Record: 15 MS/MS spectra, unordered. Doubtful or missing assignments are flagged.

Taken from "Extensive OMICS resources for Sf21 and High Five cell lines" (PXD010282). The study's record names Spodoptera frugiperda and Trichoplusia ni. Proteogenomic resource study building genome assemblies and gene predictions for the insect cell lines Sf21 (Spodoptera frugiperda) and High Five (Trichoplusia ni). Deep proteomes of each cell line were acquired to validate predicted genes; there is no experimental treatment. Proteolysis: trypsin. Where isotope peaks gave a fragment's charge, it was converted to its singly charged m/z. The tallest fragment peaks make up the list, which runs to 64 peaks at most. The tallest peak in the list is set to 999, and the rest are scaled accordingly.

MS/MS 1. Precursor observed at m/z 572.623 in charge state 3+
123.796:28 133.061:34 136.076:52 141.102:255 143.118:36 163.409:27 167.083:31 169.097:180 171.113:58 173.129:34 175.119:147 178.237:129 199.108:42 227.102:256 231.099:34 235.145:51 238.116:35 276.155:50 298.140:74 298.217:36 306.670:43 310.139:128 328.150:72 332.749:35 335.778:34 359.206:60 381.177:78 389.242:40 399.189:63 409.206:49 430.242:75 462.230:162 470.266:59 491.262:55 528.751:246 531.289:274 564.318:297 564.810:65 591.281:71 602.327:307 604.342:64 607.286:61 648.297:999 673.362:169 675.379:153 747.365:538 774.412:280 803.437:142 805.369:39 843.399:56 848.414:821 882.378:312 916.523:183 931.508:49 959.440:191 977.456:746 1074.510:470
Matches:
1) VAN[Deamidated]GASSPSAVTAATASPR - 90%
Monoisotopic mass: 1714.8486 Da
Matched intensity: 17%
Assigned peaks: 143.118 (a2), 171.113 (b2), 175.119 (y1), 359.206 (y3), 430.242 (y4), 531.289 (y5), 564.810 (y12 2+), 602.327 (y6), 673.362 (y7), 774.412 (y8), 843.399 (b10)

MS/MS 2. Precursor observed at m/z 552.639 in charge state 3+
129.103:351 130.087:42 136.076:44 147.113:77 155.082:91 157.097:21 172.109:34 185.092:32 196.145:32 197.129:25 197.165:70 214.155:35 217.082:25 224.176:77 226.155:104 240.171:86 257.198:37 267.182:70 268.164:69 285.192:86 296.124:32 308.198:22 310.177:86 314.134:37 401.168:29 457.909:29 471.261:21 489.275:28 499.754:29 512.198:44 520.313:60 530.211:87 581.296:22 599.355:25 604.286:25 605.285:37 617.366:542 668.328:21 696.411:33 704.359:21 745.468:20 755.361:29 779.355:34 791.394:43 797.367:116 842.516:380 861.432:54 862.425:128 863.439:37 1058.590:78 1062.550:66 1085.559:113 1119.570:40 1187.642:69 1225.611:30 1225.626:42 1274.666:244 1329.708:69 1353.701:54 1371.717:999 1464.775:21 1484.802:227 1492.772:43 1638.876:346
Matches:
1) [Carbamyl]-KLPSESEPKPPLYK - 90%
Monoisotopic mass: 1654.8930 Da
Matched intensity: 73%
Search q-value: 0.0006
Assigned peaks: 129.103 (y1-H2O), 130.087 (y1-NH3), 136.076 (imm. Y), 147.113 (y1), 157.097 (internal PS-CO), 172.109 (b1), 185.092 (internal PS), 217.082 (internal SE), 226.155 (internal PK), 257.198 (a2), 267.182 (b2-H2O), 268.164 (b2-NH3), 285.192 (b2), 296.124 (internal PSE-H2O), 308.198 (internal PPL), 310.177 (y2), 314.134 (internal PSE), 401.168 (internal PSES), 457.909 (y12 3+), 471.261 (internal PPLY), 520.313 (y4), 530.211 (internal PSESE), 581.296 (b5-NH3), 617.366 (y5), 668.328 (b6-NH3), 696.411 (internal PKPPLY), 745.468 (y6), 797.367 (b7-NH3), 842.516 (y7), 1058.590 (y9), 1119.570 (b10-NH3), 1187.642 (y10), 1274.666 (y11), 1329.708 (b12-NH3), 1353.701 (y12-H2O), 1371.717 (y12), 1484.802 (y13), 1492.772 (b13-NH3)

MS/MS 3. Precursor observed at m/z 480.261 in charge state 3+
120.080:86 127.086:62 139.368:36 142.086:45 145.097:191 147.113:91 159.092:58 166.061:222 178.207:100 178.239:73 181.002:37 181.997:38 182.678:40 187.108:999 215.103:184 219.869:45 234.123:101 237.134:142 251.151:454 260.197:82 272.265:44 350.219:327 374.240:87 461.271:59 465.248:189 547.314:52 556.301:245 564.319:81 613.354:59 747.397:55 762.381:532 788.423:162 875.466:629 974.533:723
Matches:
1) DVIHVLGN[Ammonia-loss]FSNLK - 70%
2) other - 30%
Assigned peaks: 120.080 (imm. F), 147.113 (y1), 187.108 (a2), 215.103 (b2), 237.134 (internal HV), 251.151 (internal IH), 260.197 (y2), 350.219 (internal VIH), 374.240 (y3), 461.271 (y4), 465.248 (b4), 556.301 (y10 2+), 564.319 (b5), 762.381 (y7), 875.466 (y8), 974.533 (y9)

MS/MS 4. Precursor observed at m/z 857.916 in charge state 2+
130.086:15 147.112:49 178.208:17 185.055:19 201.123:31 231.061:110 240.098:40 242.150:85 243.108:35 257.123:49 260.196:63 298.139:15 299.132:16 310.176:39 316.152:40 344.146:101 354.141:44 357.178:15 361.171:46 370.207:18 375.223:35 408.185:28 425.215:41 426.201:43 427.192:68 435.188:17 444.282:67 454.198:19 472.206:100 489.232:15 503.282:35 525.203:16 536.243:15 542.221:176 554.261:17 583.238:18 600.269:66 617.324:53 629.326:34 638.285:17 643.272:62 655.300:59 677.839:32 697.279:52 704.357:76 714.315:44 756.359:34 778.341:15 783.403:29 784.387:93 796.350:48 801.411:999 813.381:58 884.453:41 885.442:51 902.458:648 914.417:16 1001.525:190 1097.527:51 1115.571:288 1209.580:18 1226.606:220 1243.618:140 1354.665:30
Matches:
1) N[Deamidated]DLQQNVTPSNQDIK - 98%
Monoisotopic mass: 1713.8170 Da
Matched intensity: 86%
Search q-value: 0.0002
Assigned peaks: 130.086 (y1-NH3), 147.112 (y1), 201.123 (internal VT), 231.061 (b2), 242.150 (internal LQ), 243.108 (internal QN), 257.123 (internal QQ), 260.196 (y2), 299.132 (internal PSN), 316.152 (a3), 344.146 (b3), 357.178 (internal DLQ), 370.207 (internal LQQ), 375.223 (y3), 427.192 (internal PSNQ), 454.198 (b4-H2O), 472.206 (b4), 503.282 (y4), 542.221 (internal PSNQD), 583.238 (b5-NH3), 600.269 (b5), 617.324 (y5), 655.300 (internal PSNQDI), 677.839 (y12-NH3 2+), 697.279 (b6-NH3), 704.357 (y6), 714.315 (b6), 783.403 (y7-H2O), 784.387 (y7-NH3), 796.350 (b7-NH3), 801.411 (y7), 813.381 (b7), 884.453 (y8-H2O), 885.442 (y8-NH3), 902.458 (y8), 914.417 (b8), 1001.525 (y9), 1115.571 (y10), 1226.606 (y11-NH3), 1243.618 (y11), 1354.665 (y12-NH3)

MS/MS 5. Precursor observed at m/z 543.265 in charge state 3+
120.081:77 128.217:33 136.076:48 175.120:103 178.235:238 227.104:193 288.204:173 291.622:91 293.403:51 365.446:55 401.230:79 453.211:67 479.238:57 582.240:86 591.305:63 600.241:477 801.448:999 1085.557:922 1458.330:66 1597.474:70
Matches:
1) HLDSM[Oxidation]PEPLSTDIR as its M+1 isotope - 90%
Monoisotopic mass: 1625.7719 Da
Matched intensity: 59%
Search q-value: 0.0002
Assigned peaks: 175.120 (y1), 227.104 (internal PE), 288.204 (y2), 291.622 (b5-H2O 2+), 401.230 (y7 2+), 453.211 (b4), 582.240 (b5-H2O), 591.305 (y5), 600.241 (b5), 801.448 (y7)

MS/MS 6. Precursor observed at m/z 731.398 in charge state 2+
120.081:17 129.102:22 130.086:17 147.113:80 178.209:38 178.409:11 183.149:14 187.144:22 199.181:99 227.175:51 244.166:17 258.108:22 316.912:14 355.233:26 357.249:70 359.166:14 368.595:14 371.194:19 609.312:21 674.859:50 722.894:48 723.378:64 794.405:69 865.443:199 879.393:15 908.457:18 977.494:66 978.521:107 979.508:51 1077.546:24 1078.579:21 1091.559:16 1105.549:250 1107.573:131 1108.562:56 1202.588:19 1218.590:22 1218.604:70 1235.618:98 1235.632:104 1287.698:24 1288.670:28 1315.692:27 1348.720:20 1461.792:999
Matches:
1) LLQELAASEQPLK + a sodium ion in place of a proton (+21.982 Da) (site open) - 90%
Assigned peaks: 129.102 (y1-H2O), 130.086 (y1-NH3), 147.113 (y1), 199.181 (a2), 227.175 (b2), 258.108 (internal QE), 355.233 (b3), 357.249 (y3), 371.194 (internal LQE), 609.312 (y11-H2O 2+), 674.859 (y12 2+), 722.894 (precursor-NH3 2+), 723.378 (y6), 794.405 (y7), 865.443 (y8), 977.494 (b9), 978.521 (y9), 1105.549 (b10), 1107.573 (y10), 1202.588 (b11), 1218.604 (y11-NH3), 1235.618 (y11), 1287.698 (a12), 1315.692 (b12), 1348.720 (y12), 1461.792 (precursor)

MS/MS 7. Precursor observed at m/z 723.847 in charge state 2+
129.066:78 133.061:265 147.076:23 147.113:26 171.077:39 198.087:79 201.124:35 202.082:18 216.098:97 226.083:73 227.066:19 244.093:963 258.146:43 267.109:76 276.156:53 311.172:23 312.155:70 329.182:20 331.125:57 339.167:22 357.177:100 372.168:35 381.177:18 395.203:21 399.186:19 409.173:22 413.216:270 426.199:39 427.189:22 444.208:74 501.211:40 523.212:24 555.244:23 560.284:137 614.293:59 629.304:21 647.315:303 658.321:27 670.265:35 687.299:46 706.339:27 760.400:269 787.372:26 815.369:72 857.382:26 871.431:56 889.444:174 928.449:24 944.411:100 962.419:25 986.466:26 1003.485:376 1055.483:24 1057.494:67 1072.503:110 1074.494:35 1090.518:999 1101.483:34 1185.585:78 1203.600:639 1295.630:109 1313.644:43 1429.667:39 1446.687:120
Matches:
1) N[Deamidated]QLSNEISFHEK - 90%
2) NQ[Deamidated]LSNEISFHEK - 5%
Positional isomers that this scan does not fully resolve.
Monoisotopic mass: 1445.6787 Da
Matched intensity: 80%
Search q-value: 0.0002
Assigned peaks, taking the likeliest candidate: 147.113 (y1), 201.124 (internal LS), 202.082 (internal SN), 216.098 (a2), 226.083 (b2-H2O), 227.066 (b2-NH3), 244.093 (b2), 258.146 (y2-H2O), 267.109 (internal HE), 276.156 (y2), 329.182 (a3), 331.125 (internal SNE), 339.167 (b3-H2O), 357.177 (b3), 372.168 (internal SFH), 395.203 (y3-H2O), 413.216 (y3), 426.199 (b4-H2O), 444.208 (b4), 501.211 (internal SFHE), 560.284 (y4), 629.304 (y5-H2O), 647.315 (y5), 670.265 (b6-NH3), 687.299 (b6), 760.400 (y6), 871.431 (y7-H2O), 889.444 (y7), 986.466 (y8-NH3), 1003.485 (y8), 1072.503 (y9-H2O), 1090.518 (y9), 1185.585 (y10-H2O), 1203.600 (y10), 1313.644 (y11-H2O), 1446.687 (precursor)

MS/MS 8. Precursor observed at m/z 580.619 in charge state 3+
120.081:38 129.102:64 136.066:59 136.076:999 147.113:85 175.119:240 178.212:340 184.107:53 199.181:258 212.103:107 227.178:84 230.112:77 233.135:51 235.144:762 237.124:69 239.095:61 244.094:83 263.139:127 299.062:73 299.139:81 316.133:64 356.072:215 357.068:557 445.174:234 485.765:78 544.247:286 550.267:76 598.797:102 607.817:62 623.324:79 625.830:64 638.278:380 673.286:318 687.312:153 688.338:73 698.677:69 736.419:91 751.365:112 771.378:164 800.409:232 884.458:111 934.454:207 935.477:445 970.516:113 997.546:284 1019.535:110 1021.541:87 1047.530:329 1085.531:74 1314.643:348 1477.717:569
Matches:
1) VYYTQN[Deamidated]GILHM[Oxidation]LDR - 98%
Monoisotopic mass: 1738.8349 Da
Matched intensity: 51%
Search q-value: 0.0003
Assigned peaks: 136.076 (imm. Y), 175.119 (y1), 199.181 (internal IL-CO), 212.103 (internal TQ-H2O), 227.178 (internal IL), 230.112 (internal TQ), 235.144 (a2), 244.094 (internal QN[Deamidated]), 263.139 (b2), 485.765 (y8 2+), 550.267 (y4), 598.797 (y10-NH3 2+), 623.324 (y5-CH4SO), 638.278 (b5-NH3), 687.312 (y5), 800.409 (y6), 970.516 (y8), 1021.541 (y9-CH4SO), 1085.531 (y9), 1314.643 (y11), 1477.717 (y12)

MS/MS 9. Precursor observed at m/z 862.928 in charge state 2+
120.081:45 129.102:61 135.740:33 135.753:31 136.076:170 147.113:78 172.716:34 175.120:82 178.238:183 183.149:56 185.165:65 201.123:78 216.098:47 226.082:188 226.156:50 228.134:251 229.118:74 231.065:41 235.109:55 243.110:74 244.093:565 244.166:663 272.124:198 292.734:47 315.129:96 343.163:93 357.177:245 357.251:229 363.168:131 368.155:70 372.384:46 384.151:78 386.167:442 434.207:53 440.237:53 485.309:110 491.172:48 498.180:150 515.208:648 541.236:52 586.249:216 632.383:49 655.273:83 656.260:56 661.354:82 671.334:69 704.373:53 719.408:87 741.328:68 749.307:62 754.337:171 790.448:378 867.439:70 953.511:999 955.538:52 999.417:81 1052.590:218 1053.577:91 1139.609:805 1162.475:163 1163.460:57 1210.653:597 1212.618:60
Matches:
1) [Carbamyl]-DINEASVYASFQLPK - 80%
2) other - 20%
Assigned peaks: 120.081 (imm. F), 129.102 (y1-H2O), 136.076 (imm. Y), 147.113 (y1), 216.098 (internal NE-CO), 226.082 (internal NE-H2O), 226.156 (y2-H2O), 228.134 (internal IN), 235.109 (internal YA), 244.093 (internal NE), 244.166 (y2), 272.124 (b2), 315.129 (internal NEA), 357.177 (internal INE), 357.251 (y3), 363.168 (internal SFQ), 368.155 (b3-H2O), 386.167 (b3), 434.207 (internal ASFQ), 485.309 (y4), 498.180 (b4-NH3), 515.208 (b4), 586.249 (b5), 632.383 (y5), 655.273 (b6-H2O), 656.260 (b6-NH3), 661.354 (y12-H2O 2+), 719.408 (y6), 754.337 (b7-H2O), 790.448 (y7), 953.511 (y8), 1052.590 (y9), 1139.609 (y10), 1210.653 (y11)

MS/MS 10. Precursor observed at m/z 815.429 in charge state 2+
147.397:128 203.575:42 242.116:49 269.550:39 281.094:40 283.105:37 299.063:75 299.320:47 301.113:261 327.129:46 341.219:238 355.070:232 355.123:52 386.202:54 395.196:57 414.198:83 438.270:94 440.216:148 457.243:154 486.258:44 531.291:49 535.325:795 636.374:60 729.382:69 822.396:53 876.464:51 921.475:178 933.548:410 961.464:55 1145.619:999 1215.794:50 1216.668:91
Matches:
1) N[Deamidated]GQLAPDPSLTPPPPK - 85%
2) other - 15%
Monoisotopic mass: 1628.8410 Da
Matched intensity: 65%
Assigned peaks: 283.105 (b3-H2O), 301.113 (b3), 341.219 (y3), 386.202 (a4), 414.198 (b4), 438.270 (y4), 535.325 (y5), 636.374 (y6), 933.548 (y9), 1145.619 (y11), 1216.668 (y12)

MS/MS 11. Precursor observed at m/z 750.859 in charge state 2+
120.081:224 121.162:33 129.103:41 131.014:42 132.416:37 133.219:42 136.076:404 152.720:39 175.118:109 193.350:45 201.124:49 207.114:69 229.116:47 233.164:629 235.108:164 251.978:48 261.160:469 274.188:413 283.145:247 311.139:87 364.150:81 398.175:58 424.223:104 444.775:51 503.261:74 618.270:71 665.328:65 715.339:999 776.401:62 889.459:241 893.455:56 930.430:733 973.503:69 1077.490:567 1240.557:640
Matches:
1) FIYFSQPN[Deamidated]NDVR - 85%
2) FIYFSQPNN[Deamidated]DVR - 15%
Positional isomers that this scan does not fully resolve.
Monoisotopic mass: 1499.7045 Da
Matched intensity: 83%
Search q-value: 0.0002
Assigned peaks, taking the likeliest candidate: 120.081 (imm. F), 136.076 (imm. Y), 175.118 (y1), 207.114 (internal FS-CO), 233.164 (a2), 235.108 (internal FS), 261.160 (b2), 274.188 (y2), 283.145 (internal YF-CO), 311.139 (internal YF), 424.223 (b3), 503.261 (y4), 715.339 (y6), 930.430 (y8), 1077.490 (y9), 1240.557 (y10)

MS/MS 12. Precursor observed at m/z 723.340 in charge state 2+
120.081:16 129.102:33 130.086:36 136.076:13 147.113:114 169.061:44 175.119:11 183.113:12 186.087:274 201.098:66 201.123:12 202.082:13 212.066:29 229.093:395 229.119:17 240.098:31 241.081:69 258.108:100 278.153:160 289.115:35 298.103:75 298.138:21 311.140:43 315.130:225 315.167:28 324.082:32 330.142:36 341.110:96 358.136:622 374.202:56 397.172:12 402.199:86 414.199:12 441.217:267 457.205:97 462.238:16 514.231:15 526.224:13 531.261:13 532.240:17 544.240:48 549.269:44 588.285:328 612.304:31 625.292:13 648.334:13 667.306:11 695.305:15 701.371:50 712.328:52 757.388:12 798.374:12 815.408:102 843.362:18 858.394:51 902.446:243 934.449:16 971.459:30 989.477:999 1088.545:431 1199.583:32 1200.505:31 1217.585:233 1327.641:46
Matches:
1) [Carbamyl]-GQEVSSNIFYMK - 85%
2) other - 15%
Monoisotopic mass: 1444.6657 Da
Matched intensity: 81%
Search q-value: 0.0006
Assigned peaks: 120.081 (imm. F), 129.102 (y1-H2O), 130.086 (y1-NH3), 136.076 (imm. Y), 147.113 (y1), 201.098 (a2), 201.123 (internal EV-CO), 202.082 (internal SN), 212.066 (b2-NH3), 229.093 (b2), 229.119 (internal EV), 240.098 (internal QE-H2O), 258.108 (internal QE), 278.153 (y2), 289.115 (internal SSN), 311.140 (internal FY), 315.167 (internal SNI), 330.142 (a3), 341.110 (b3-NH3), 358.136 (b3), 402.199 (internal SSNI), 441.217 (y3), 457.205 (b4), 462.238 (internal SNIF), 526.224 (b5-H2O), 544.240 (b5), 588.285 (y4), 701.371 (y5), 815.408 (y6), 858.394 (b8), 902.446 (y7), 971.459 (y8-H2O), 989.477 (y8), 1088.545 (y9), 1199.583 (y10-H2O), 1217.585 (y10), 1327.641 (y11-H2O)

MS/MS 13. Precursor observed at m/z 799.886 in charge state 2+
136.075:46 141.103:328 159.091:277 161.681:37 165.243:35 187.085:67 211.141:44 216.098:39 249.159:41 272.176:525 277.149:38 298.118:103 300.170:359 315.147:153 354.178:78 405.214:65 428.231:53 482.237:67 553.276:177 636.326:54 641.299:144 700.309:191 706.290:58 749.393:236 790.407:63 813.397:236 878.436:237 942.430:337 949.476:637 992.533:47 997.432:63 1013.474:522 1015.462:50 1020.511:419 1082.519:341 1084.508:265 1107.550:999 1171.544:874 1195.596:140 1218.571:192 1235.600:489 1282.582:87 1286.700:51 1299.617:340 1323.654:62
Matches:
1) IWQSAAELM[Dioxidation]AGAYR - 85%
2) other - 15%
Monoisotopic mass: 1597.7559 Da
Matched intensity: 46%
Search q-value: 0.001
Assigned peaks: 136.075 (imm. Y), 159.091 (imm. W), 216.098 (internal QS), 272.176 (a2), 300.170 (b2), 315.147 (internal WQ), 428.231 (b3), 641.299 (y12-H2O 2+), 700.309 (y6), 813.397 (y7), 942.430 (y8), 1013.474 (y9), 1084.508 (y10), 1171.544 (y11), 1282.582 (y12-NH3), 1299.617 (y12)

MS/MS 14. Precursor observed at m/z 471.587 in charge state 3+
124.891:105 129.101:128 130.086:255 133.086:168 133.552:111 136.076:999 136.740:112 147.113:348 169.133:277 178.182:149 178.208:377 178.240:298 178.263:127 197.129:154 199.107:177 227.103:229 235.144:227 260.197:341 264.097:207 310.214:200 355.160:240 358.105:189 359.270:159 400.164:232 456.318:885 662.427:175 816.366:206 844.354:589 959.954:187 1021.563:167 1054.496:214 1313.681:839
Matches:
1) VYEDMLAIPVIK + a sodium ion in place of a proton (+21.982 Da) (site open) - 90%
Assigned peaks: 129.101 (y1-H2O), 130.086 (y1-NH3), 136.076 (imm. Y), 147.113 (y1), 169.133 (internal PV-CO), 197.129 (internal PV), 235.144 (a2), 260.197 (y2), 310.214 (internal IPV), 359.270 (y3), 456.318 (y4), 844.354 (b7), 1021.563 (y9), 1054.496 (b9), 1313.681 (y11)

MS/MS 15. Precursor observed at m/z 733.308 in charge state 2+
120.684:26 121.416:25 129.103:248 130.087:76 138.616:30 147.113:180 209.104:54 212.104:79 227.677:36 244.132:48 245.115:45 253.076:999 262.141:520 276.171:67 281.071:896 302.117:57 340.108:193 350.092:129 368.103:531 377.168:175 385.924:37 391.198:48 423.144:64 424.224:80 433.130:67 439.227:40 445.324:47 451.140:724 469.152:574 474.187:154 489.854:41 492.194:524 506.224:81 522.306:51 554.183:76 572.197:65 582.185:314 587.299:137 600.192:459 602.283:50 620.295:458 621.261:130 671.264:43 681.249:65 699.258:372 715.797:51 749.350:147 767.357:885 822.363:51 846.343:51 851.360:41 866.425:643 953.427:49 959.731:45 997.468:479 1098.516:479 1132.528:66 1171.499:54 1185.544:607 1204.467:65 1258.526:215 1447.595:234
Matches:
1) C[Pyro-carbamidomethyl]HSTMVFKDDDK - 75%
2) other - 25%
Assigned peaks: 129.103 (y1-H2O), 130.087 (y1-NH3), 147.113 (y1), 244.132 (y2-H2O), 245.115 (y2-NH3), 253.076 (a2), 262.141 (y2), 276.171 (internal FK), 281.071 (b2), 340.108 (a3), 350.092 (b3-H2O), 368.103 (b3), 377.168 (y3), 391.198 (internal FKD), 451.140 (b4-H2O), 469.152 (b4), 474.187 (y4-H2O), 492.194 (y4), 506.224 (internal FKDD), 572.197 (a5), 582.185 (b5-H2O), 600.192 (b5), 602.283 (y5-H2O), 620.295 (y5), 671.264 (a6), 681.249 (b6-H2O), 699.258 (b6), 749.350 (y6-H2O), 767.357 (y6), 866.425 (y7), 997.468 (y8), 1098.516 (y9), 1185.544 (y10), 1204.467 (b10)